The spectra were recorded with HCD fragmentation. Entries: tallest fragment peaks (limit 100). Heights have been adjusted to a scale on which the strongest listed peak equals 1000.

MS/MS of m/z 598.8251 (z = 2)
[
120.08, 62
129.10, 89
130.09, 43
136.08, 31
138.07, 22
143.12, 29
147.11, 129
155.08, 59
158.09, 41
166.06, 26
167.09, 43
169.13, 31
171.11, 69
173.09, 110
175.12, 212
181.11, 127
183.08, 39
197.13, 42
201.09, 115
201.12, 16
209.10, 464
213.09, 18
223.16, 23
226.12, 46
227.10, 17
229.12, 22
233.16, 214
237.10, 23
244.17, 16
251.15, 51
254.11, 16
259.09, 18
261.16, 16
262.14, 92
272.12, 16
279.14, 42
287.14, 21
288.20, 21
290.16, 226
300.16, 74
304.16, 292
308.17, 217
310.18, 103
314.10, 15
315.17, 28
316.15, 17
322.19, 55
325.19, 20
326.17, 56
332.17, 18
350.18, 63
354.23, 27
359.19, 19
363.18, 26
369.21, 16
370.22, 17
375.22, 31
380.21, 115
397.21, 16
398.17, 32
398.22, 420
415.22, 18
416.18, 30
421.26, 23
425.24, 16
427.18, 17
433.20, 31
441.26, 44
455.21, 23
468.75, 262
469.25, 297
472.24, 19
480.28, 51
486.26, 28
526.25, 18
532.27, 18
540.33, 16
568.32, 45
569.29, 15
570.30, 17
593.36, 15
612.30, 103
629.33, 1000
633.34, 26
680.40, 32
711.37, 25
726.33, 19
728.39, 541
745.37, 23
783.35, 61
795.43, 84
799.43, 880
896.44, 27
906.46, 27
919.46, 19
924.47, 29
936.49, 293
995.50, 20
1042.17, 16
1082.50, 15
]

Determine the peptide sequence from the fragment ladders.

The precursor has m/z 598.8251 and charge 2+, which gives a neutral mass of 1195.636 Da.

With water plus a proton (19.018) as the starting point, the y ladder from the C-terminus reads:
y1 175.12: +156.10 = R
y2 304.16: +129.04 = E
y3 433.20: +129.04 = E
y4 532.27: +99.07 = V
y5 629.33: +97.06 = P
y6 728.39: +99.06 = V
y7 799.43: +71.04 = A
y8 936.49: +137.06 = H
What remains between the final y ion and the whole peptide (MH+)? 260.15 = a gap that fits F + L/I (order open)

Reading the b ions from the N-terminus, with a proton (1.007) as the start:
b2 261.16: +260.15 = a gap that fits F + L/I (order open)
b3 398.22: +137.06 = H
b4 469.25: +71.03 = A
b5 568.32: +99.07 = V

What the steps support is <260.15>HAVPVEER; they leave the rest open.

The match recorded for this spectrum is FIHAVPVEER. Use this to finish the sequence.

Gap 260.15 -> FI (260.152)
Whole peptide: calculated 1195.635 Da, measured 1195.636.

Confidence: 99%
Matched peaks: 175.12 -> y1; 304.16 -> y2; 433.20 -> y3; 532.27 -> y4; 629.33 -> y5; 315.17 -> y5^2+; 728.39 -> y6; 799.43 -> y7; 936.49 -> y8; 468.75 -> y8^2+; 261.16 -> b2; 398.22 -> b3; 469.25 -> b4; 568.32 -> b5; 158.09 -> y1-NH3; 287.14 -> y2-NH3; 416.18 -> y3-NH3; 612.30 -> y5-NH3; 711.37 -> y6-NH3; 919.46 -> y8-NH3; 380.21 -> b3-H2O; 233.16 -> a2; 370.22 -> a3; 441.26 -> a4; 540.33 -> a5; 169.13 -> internal-VP-CO; 181.11 -> internal-HA-CO; 197.13 -> internal-VP; 201.12 -> internal-VE-CO; 209.10 -> internal-HA; 223.16 -> internal-IH-CO; 229.12 -> internal-VE; 251.15 -> internal-IH; 259.09 -> internal-EE; 308.17 -> internal-HAV; 322.19 -> internal-IHA; 326.17 -> internal-PVE; 421.26 -> internal-IHAV; 425.24 -> internal-VPVE; 455.21 -> internal-PVEE; 120.08 -> imm F
Probable second peptide in the scan: LGEIGGTEEYK, 2+, precursor 598.30. Ions: 147.11 -> y1; 171.11 -> b2; 300.16 -> b3; 310.18 -> y2; 726.33 -> y6; 783.35 -> y7; 896.44 -> y8; 1082.50 -> y10